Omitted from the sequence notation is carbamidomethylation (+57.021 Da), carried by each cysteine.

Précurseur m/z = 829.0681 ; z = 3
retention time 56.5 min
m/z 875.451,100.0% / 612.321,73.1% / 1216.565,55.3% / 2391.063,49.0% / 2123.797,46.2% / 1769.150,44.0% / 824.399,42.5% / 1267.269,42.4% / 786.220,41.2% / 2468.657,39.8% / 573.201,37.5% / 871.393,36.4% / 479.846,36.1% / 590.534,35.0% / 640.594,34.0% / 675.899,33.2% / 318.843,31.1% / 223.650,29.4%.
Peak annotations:
* 875.451 = y7
* 1216.565 = y10 +PDE
* 612.321 = b6
* 824.399 = b8 +PD
Assignment: RAAQGQPDTKDTPDEPWAFQAR
Conf.: 0.60
Precursor neutral mass: 2484.182 Da

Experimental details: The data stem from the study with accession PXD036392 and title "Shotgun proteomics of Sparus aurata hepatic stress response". The sample derives from Sparus aurata. Recorded for this sample: material: liver; trial: overcrowding; time: 54 days. The protein sample was treated with trypsin for digestion. Note that the instrument was Q Exactive.